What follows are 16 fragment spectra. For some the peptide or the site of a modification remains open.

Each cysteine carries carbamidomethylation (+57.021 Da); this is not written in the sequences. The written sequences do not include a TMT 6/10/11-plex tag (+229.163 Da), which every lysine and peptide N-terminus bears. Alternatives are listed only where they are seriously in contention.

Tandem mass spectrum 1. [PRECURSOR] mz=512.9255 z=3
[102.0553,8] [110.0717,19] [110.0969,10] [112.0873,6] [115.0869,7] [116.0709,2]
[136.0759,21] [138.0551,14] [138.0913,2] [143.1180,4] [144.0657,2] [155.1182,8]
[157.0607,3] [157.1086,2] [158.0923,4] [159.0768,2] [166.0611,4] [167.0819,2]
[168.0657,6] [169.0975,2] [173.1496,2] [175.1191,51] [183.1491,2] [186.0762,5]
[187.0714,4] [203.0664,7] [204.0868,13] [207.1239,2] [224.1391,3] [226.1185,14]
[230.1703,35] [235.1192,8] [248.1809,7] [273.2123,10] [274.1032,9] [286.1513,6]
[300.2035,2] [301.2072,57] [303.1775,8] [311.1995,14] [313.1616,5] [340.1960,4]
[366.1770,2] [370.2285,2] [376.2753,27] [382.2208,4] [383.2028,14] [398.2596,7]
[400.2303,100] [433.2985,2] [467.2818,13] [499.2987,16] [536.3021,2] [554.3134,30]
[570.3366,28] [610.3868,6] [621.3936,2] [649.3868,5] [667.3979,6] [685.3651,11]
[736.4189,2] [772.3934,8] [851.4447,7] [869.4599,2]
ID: APS[Phospho]SLSDAVPQR [55%]; APSS[Phospho]LSDAVPQR [25%]; APSSLS[Phospho]DAVPQR [20%]
The peaks do not settle the modification site.
Measured neutral mass: 1535.755 Da
Fragment annotation (first sequence): 112.0873 immonium R-NH3 | 157.1086 y1-H2O | 158.0923 y1-NH3 | 159.0768 DA-CO internal | 175.1191 y1 | 187.0714 DA internal | 203.0664 SD internal | 226.1185 PQ internal | 230.1703 whole tag | 273.2123 a1 | 274.1032 SDA internal | 286.1513 y2-NH3 | 301.2072 b1 | 303.1775 y2 | 382.2208 y3-H2O | 383.2028 y3-NH3 | 398.2596 b2 | 400.2303 y3 | 467.2818 b3-H3PO4 | 499.2987 y4 | 554.3134 b4-H3PO4 | 570.3366 y5 | 667.3979 b5-H3PO4 | 685.3651 y6 | 772.3934 y7 | 869.4599 b7-H3PO4

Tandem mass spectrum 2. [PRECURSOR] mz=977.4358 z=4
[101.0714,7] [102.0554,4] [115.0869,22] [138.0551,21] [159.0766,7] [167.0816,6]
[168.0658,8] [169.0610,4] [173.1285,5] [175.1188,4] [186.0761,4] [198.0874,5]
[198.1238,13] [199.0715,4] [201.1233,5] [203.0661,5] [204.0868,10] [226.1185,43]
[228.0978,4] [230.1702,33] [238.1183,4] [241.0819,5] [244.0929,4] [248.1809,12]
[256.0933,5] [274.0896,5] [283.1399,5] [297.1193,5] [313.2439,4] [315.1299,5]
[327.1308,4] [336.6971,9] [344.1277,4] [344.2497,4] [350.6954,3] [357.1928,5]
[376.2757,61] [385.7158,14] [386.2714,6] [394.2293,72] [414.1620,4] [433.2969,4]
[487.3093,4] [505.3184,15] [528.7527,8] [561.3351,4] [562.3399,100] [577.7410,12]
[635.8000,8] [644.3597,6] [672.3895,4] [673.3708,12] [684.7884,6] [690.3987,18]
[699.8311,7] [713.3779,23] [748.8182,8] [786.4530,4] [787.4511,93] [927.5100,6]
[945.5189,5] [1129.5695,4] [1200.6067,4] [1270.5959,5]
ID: unknown
Measured neutral mass: 3905.714 Da

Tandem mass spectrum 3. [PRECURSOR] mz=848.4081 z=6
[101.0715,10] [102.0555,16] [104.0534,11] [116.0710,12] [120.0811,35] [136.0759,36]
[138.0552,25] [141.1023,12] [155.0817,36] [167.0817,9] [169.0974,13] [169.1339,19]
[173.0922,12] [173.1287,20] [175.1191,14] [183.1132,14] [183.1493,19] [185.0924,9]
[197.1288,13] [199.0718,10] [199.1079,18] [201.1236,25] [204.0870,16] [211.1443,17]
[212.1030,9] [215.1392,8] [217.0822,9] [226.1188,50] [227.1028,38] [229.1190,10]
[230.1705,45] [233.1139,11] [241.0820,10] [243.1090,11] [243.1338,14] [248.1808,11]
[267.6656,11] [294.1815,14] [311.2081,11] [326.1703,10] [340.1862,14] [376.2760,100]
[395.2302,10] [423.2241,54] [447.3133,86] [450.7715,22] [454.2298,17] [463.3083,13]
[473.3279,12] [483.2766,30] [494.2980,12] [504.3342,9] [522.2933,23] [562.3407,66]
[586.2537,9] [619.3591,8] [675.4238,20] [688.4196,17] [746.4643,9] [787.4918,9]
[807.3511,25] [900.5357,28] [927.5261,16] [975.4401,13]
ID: not identified
Measured neutral mass: 5084.405 Da

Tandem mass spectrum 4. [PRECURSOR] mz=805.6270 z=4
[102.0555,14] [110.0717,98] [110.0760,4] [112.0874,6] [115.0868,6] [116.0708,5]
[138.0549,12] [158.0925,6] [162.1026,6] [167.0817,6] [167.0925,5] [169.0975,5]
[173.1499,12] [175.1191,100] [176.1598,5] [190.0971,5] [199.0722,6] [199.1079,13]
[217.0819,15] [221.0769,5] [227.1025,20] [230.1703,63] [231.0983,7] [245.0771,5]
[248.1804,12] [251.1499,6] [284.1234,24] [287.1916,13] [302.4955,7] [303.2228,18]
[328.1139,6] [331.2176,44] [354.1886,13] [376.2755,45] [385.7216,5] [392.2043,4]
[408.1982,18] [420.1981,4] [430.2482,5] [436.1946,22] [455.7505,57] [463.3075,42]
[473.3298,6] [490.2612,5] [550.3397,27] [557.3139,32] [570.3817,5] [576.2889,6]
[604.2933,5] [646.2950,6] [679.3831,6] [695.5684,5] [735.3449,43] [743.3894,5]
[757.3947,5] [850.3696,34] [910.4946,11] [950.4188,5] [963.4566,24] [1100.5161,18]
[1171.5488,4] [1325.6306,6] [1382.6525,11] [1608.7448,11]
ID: TPEGRAS[Phospho]PAPGSGHPEGPGAHLDMNSLDR [98%]
PTMs: phosphorylation on S7; Chemical formula: C128[13C]4H209N41[15N]O48PS; Theoretical neutral mass: 3218.4767 Da; Mass error: +0.7 ppm; Cleavages seen: 13 of 28; Measured neutral mass: 3218.479 Da
Fragment annotation: 102.0555 immonium E | 110.0717 immonium H | 112.0874 immonium R-NH3 | 158.0925 y1-NH3 | 169.0975 PA internal | 175.1191 y1 | 199.1079 PE-CO internal | 227.1025 PE internal | 230.1703 whole tag | 251.1499 HL internal | 284.1234 PEG internal | 303.2228 a1 | 331.2176 b1 | 385.7216 b5^2+ | 436.1946 PGSGH internal | 455.7505 b7-H3PO4^2+ | 490.2612 y4 | 557.3139 b3 | 735.3449 y6 | 757.3947 b14-H3PO4^2+ | 850.3696 y7 | 910.4946 b7-H3PO4 | 963.4566 y8 | 1100.5161 y9 | 1171.5488 y10 | 1325.6306 y12 | 1382.6525 y13 | 1608.7448 y15

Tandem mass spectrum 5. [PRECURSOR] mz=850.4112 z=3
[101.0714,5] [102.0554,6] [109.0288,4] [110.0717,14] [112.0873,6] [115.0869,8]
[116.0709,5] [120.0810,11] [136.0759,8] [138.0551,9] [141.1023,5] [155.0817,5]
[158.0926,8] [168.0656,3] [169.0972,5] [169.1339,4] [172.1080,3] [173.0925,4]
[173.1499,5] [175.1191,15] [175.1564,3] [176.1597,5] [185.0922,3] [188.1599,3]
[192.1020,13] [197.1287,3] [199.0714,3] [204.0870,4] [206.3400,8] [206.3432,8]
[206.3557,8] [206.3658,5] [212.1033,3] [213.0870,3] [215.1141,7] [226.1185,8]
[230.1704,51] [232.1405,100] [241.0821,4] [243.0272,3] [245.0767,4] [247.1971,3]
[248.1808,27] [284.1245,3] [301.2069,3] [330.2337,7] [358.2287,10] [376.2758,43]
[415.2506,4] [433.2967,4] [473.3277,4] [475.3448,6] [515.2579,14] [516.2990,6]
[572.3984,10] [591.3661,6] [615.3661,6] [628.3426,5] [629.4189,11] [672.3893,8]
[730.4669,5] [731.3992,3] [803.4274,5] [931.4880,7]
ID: QGTVGMQPQQQRWS[Phospho]IPADGR [99%]
PTMs: phosphorylation on S14; Chemical formula: C102[13C]4H171N33[15N]O35PS; Theoretical neutral mass: 2548.2209 Da; Mass error: -3.6 ppm; Cleavages seen: 11 of 19; Measured neutral mass: 2548.212 Da
Fragment annotation: 101.0714 immonium Q | 112.0873 immonium R-NH3 | 158.0926 y1-NH3 | 175.1191 y1 | 215.1141 y2-NH3 | 230.1704 whole tag | 232.1405 y2 | 284.1245 PAD internal | 330.2337 a1 | 358.2287 b1 | 415.2506 b2 | 515.2579 y5 | 516.2990 b3 | 615.3661 b4 | 628.3426 y6 | 672.3893 b5 | 803.4274 b6 | 931.4880 b7

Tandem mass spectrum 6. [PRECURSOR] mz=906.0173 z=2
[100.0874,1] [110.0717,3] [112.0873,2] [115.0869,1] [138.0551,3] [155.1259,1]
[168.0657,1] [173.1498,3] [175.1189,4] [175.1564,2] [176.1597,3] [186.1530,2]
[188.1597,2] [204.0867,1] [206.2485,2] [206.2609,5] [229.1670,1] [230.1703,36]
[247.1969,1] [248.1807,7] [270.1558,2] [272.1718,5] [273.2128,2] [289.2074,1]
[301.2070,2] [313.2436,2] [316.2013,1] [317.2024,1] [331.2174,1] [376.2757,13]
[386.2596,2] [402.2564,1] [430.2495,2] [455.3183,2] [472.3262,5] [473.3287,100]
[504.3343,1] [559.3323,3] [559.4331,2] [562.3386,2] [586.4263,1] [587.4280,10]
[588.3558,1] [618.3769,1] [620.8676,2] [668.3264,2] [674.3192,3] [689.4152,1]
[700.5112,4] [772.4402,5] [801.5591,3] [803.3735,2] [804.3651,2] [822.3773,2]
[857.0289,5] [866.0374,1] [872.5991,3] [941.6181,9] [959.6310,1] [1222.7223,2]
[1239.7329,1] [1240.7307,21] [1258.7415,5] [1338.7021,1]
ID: KLTAS[Phospho]PSDPK [95%]
PTMs: phosphorylation on S5; Chemical formula: C69[13C]12H139N15[15N]3O25P; Theoretical neutral mass: 1810.0210 Da; Mass error: -0.5 ppm; Cleavages seen: 8 of 9; Measured neutral mass: 1810.020 Da
Fragment annotation: 230.1703 whole tag | 376.2757 y1 | 455.3183 y2-H2O | 473.3287 y2 | 559.4331 a1 | 587.4280 b1 | 588.3558 y3 | 620.8676 b8-H3PO4^2+ | 700.5112 b2 | 772.4402 y5 | 801.5591 b3 | 857.0289 prec-H3PO4^2+ | 872.5991 b4 | 941.6181 b5-H3PO4 | 1240.7307 b8-H3PO4 | 1338.7021 b8

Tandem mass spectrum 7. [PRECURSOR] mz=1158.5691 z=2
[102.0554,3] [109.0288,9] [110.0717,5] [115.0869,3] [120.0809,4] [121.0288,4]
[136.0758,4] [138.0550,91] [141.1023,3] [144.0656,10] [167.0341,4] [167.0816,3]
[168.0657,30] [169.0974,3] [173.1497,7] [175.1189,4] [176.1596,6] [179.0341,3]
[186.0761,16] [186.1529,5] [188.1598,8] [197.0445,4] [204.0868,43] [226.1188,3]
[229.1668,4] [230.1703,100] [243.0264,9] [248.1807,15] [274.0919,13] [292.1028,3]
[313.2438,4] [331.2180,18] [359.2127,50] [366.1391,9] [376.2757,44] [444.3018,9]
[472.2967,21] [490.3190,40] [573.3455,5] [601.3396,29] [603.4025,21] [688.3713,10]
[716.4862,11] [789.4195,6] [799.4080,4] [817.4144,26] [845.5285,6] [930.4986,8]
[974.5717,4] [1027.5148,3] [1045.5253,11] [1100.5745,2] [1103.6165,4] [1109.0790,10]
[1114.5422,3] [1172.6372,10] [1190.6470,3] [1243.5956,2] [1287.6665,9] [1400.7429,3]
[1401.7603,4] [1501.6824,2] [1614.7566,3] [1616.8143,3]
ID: EIESEIDS[Phospho]EEELINK with an M+1 precursor [99%]
PTMs: phosphorylation on S8; Chemical formula: C90[13C]8H162N19[15N]2O40P; Theoretical neutral mass: 2314.1235 Da; Cleavages seen: 14 of 14; Measured neutral mass: 2315.124 Da (M+1 peak)
Fragment annotation: 102.0554 immonium E | 230.1703 whole tag | 331.2180 a1 | 359.2127 b1 | 376.2757 y1 | 444.3018 a2 | 472.2967 b2 | 490.3190 y2 | 573.3455 a3 | 601.3396 b3 | 603.4025 y3 | 688.3713 b4 | 716.4862 y4 | 789.4195 a5 | 799.4080 b5-H2O | 817.4144 b5 | 845.5285 y5 | 930.4986 b6 | 974.5717 y6 | 1027.5148 b7-H2O | 1045.5253 b7 | 1103.6165 y7 | 1109.0790 prec-H3PO4^2+ | 1114.5422 b8-H3PO4 | 1172.6372 y8-H3PO4 | 1243.5956 b9-H3PO4 | 1287.6665 y9-H3PO4 | 1400.7429 y10-H3PO4 | 1401.7603 y10-H3PO4 isotope | 1501.6824 b11-H3PO4 | 1614.7566 b12-H3PO4 | 1616.8143 y12-H3PO4

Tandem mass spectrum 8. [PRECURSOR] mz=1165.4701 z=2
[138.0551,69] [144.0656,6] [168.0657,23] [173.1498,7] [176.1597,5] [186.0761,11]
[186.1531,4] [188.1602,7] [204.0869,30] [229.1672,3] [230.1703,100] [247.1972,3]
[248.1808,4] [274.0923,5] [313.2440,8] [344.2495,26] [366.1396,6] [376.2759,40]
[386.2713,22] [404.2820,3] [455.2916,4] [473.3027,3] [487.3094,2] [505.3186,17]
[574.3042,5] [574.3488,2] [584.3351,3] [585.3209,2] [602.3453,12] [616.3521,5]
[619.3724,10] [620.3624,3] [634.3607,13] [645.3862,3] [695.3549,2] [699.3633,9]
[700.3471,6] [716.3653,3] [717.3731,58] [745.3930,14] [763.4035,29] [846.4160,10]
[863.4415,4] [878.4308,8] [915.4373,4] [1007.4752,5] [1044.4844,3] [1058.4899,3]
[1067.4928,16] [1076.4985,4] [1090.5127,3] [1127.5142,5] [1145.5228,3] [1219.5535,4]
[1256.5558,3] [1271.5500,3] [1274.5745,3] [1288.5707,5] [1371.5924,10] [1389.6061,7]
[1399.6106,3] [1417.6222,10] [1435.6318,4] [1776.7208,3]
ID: RSEDES[Phospho]ET[Phospho]EDEEEK [99%]
PTMs: phosphorylation on S6 and phosphorylation on T8; Chemical formula: C81[13C]8H144N20[15N]2O46P2; Theoretical neutral mass: 2328.9289 Da; Mass error: -1.4 ppm; Cleavages seen: 11 of 13; Measured neutral mass: 2328.926 Da
Fragment annotation: 230.1703 whole tag | 376.2759 y1 | 386.2713 b1 | 455.2916 b2-H2O | 473.3027 b2 | 487.3094 y2-H2O | 505.3186 y2 | 574.3488 a3 | 584.3351 b3-H2O | 585.3209 b3-NH3 | 602.3453 b3 | 616.3521 y3-H2O | 634.3607 y3 | 699.3633 b4-H2O | 700.3471 b4-NH3 | 717.3731 b4 | 745.3930 y4-H2O | 763.4035 y4 | 846.4160 b5 | 878.4308 y5 | 915.4373 b6-H3PO4 | 1007.4752 y6 | 1044.4844 b7-H3PO4 | 1090.5127 y7-H3PO4 | 1219.5535 y8-H3PO4

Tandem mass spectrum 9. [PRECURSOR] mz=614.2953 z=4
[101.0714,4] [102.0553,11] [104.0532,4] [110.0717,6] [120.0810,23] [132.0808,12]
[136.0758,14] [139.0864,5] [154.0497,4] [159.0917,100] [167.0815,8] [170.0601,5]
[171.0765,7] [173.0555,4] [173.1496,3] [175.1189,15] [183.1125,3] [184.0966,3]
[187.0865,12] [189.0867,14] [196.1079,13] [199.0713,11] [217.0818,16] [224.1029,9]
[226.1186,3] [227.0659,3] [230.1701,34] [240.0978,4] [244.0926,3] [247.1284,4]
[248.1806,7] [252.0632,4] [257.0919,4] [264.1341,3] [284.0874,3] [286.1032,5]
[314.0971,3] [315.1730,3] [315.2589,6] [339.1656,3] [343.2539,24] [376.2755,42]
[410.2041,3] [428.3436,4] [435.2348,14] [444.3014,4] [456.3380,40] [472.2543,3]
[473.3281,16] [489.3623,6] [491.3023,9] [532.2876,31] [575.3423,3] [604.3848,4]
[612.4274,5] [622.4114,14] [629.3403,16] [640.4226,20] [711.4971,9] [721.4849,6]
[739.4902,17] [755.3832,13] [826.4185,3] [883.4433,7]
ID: not identified
Measured neutral mass: 2453.152 Da

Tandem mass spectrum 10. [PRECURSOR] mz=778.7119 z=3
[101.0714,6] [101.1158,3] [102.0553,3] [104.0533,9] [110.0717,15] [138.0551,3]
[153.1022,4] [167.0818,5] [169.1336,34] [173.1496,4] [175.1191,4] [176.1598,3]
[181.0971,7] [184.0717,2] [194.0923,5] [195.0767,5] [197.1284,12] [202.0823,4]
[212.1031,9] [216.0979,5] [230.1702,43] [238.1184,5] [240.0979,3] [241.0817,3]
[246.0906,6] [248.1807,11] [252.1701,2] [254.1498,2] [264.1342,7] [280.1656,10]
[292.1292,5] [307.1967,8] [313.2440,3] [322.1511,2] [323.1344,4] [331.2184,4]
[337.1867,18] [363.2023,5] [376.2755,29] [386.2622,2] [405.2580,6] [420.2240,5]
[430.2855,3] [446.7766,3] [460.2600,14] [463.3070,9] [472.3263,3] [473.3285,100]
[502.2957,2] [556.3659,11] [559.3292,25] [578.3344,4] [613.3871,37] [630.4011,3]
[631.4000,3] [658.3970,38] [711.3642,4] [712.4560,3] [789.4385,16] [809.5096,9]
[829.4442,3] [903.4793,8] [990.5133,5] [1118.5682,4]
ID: TEVVMNSQQT[Phospho]PVGT[Phospho]PK [99%]
PTMs: phosphorylation on T10 and phosphorylation on T14; Chemical formula: C88[13C]8H164N22[15N]2O36P2S; Theoretical neutral mass: 2333.1145 Da; Mass error: -0.3 ppm; Cleavages seen: 11 of 15; Measured neutral mass: 2333.114 Da
Fragment annotation: 101.0714 immonium Q | 102.0553 immonium E | 104.0533 immonium M | 169.1336 PV-CO internal | 184.0717 NS-H2O internal | 197.1284 PV internal | 202.0823 NS internal | 216.0979 SQ internal | 230.1702 whole tag | 246.0906 MN internal | 254.1498 PVG internal | 307.1967 y4-H3PO4^2+ | 331.2184 b1 | 376.2755 y1 | 405.2580 y6-H3PO4^2+ | 460.2600 b2 | 473.3285 y2 | 556.3659 y3-H3PO4 | 559.3292 b3 | 613.3871 y4-H3PO4 | 630.4011 a4 | 658.3970 b4 | 711.3642 y4 | 712.4560 y5-H3PO4 | 789.4385 b5 | 809.5096 y6-H3PO4 | 903.4793 b6 | 990.5133 b7 | 1118.5682 b8

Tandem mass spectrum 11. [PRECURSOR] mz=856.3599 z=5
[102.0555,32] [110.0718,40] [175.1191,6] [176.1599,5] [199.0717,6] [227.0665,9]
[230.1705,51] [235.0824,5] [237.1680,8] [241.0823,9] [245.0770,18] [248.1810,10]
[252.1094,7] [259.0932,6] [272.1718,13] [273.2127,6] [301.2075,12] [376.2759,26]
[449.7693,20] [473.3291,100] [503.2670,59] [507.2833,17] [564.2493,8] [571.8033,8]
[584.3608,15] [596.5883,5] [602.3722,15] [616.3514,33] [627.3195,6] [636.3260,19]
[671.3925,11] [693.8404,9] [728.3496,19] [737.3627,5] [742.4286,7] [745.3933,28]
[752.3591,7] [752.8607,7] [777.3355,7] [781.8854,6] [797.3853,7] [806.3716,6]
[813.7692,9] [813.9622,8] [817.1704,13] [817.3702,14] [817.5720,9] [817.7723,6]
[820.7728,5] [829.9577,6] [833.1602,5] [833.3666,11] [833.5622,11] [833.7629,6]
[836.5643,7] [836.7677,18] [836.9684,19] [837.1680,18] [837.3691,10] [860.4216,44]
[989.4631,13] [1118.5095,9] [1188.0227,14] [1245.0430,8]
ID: no confident match
Measured neutral mass: 4276.763 Da

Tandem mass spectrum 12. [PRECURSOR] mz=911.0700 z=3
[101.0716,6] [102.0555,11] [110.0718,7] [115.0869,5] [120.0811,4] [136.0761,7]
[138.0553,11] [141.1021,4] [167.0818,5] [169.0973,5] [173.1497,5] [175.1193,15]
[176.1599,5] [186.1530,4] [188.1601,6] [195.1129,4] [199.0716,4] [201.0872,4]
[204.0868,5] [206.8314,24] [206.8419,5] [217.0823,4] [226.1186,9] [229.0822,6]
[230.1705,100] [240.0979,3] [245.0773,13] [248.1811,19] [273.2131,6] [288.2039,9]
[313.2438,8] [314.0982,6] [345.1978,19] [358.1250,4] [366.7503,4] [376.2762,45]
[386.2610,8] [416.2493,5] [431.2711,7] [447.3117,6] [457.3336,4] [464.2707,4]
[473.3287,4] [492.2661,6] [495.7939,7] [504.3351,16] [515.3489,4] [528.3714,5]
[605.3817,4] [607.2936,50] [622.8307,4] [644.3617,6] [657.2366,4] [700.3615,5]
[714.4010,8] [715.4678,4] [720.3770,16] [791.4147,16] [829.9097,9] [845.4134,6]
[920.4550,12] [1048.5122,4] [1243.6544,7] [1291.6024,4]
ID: unknown
Measured neutral mass: 2730.188 Da

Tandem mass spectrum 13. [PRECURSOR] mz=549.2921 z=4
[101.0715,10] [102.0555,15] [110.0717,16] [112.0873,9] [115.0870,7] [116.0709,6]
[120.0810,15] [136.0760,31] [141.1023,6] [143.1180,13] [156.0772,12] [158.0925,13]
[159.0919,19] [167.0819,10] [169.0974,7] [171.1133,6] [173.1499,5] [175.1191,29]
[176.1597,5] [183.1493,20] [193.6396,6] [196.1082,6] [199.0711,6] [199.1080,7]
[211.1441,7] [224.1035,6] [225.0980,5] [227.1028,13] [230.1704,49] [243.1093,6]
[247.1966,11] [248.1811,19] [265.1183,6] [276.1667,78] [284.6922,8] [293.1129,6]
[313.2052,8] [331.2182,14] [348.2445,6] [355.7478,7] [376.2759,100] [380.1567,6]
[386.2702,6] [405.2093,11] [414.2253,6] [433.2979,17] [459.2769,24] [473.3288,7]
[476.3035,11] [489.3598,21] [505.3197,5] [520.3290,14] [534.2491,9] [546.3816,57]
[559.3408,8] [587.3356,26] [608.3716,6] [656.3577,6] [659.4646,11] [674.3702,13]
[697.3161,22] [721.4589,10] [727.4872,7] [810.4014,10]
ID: TQQSPISNGS[Phospho]PELGIK [70%]; TQQSPIS[Phospho]NGSPELGIK [20%]; TQQS[Phospho]PISNGSPELGIK [5%]
The peaks do not settle the modification site.
Measured neutral mass: 2193.139 Da
Fragment annotation (first sequence): 101.0715 immonium Q | 102.0555 immonium E | 230.1704 whole tag | 331.2182 b1 | 376.2759 y1 | 459.2769 b2 | 489.3598 y2 | 546.3816 y3 | 559.3408 a3 | 587.3356 b3 | 656.3577 b4-H2O | 659.4646 y4 | 674.3702 b4

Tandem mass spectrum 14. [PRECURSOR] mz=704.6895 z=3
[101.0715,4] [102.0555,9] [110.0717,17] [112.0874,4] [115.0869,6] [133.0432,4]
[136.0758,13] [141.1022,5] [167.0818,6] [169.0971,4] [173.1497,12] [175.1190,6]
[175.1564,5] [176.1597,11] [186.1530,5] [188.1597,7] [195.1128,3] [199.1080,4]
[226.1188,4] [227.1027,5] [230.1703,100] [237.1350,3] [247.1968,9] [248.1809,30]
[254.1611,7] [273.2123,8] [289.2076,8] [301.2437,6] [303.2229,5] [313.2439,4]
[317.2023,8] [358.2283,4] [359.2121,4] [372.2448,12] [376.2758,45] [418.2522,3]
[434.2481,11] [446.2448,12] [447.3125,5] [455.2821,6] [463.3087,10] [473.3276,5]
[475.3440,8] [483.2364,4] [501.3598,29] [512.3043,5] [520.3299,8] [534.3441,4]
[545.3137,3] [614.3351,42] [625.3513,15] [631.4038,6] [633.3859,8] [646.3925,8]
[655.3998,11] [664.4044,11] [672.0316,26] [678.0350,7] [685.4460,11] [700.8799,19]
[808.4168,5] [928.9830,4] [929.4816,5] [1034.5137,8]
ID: SEVS[Phospho]PRIPECQGSK [99%]
PTMs: phosphorylation on S4; Chemical formula: C80[13C]8H149N22[15N]2O31PS; Theoretical neutral mass: 2111.0488 Da; Mass error: -1.0 ppm; Cleavages seen: 10 of 13; Measured neutral mass: 2111.047 Da
Fragment annotation: 101.0715 immonium Q | 102.0555 immonium E | 112.0874 immonium R-NH3 | 133.0432 immonium C(cam) | 230.1703 whole tag | 289.2076 a1 | 317.2023 b1 | 376.2758 y1 | 418.2522 a2 | 434.2481 b6-H3PO4^2+ | 446.2448 b2 | 463.3087 y2 | 483.2364 b6^2+ | 520.3299 y3 | 545.3137 b3 | 614.3351 b4-H3PO4 | 672.0316 prec-H3PO4^3+ | 700.8799 y10^2+ | 808.4168 y5 | 1034.5137 y7

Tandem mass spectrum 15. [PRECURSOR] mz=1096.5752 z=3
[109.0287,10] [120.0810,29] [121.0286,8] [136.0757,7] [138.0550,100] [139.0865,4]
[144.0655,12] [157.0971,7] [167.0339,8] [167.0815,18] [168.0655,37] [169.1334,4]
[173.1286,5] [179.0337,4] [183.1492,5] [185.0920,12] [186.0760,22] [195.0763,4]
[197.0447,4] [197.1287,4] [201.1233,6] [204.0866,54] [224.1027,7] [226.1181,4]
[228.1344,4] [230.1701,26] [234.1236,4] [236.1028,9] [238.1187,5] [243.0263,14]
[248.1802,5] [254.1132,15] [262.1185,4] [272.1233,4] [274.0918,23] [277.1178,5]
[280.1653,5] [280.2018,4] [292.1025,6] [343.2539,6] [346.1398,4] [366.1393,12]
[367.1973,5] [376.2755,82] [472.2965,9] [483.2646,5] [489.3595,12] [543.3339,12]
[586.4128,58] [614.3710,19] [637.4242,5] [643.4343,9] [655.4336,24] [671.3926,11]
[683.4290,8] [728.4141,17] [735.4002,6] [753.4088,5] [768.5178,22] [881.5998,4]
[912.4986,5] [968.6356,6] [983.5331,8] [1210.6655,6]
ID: LEAAGGPSALNFDSPSSLFESLIS[Phospho]PIK with an M+2 precursor [99%]
PTMs: phosphorylation on S24; Chemical formula: C140[13C]8H236N31[15N]2O48P; Theoretical neutral mass: 3284.6987 Da; Cleavages seen: 13 of 26; Measured neutral mass: 3286.704 Da (M+2 peak)
Fragment annotation: 120.0810 immonium F | 230.1701 whole tag | 254.1132 EAA-H2O internal | 272.1233 EAA internal | 343.2539 b1 | 376.2755 y1 | 472.2965 b2 | 489.3595 y2 | 543.3339 b3 | 586.4128 y3 | 614.3710 b4 | 655.4336 y4-H3PO4 | 671.3926 b5 | 728.4141 b6 | 735.4002 y4-H2O | 753.4088 y4 | 768.5178 y5-H3PO4 | 881.5998 y6-H3PO4 | 912.4986 b8 | 968.6356 y7-H3PO4 | 983.5331 b9 | 1210.6655 b11

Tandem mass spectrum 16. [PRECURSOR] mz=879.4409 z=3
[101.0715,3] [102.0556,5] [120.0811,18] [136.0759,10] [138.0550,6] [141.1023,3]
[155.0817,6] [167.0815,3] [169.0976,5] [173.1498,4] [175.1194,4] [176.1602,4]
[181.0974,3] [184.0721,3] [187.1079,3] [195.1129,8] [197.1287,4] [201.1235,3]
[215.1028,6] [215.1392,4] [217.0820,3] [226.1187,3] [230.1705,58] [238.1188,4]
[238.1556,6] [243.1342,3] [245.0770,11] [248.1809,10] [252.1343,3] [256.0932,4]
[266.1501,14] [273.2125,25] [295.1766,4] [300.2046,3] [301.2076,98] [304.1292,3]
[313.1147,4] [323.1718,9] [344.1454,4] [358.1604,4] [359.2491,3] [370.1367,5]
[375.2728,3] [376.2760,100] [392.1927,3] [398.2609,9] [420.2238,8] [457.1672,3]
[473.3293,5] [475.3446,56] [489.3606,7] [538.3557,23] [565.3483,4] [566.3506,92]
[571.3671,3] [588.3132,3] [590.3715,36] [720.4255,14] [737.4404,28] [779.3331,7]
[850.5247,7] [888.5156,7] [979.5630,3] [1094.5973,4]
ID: none found
Measured neutral mass: 2635.301 Da

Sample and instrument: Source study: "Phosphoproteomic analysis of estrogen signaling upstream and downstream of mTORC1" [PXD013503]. Taxon: Homo sapiens. The study examines how estrogen signaling in breast cancer cells acts upstream and downstream of mTORC1 by comparing phosphoproteomes of cells treated with estrogen alone or with estrogen plus the mTOR inhibitor rapamycin. The samples were TMT-labelled and pooled, and each run holds all conditions mixed. Instrument for these spectra: Q Exactive.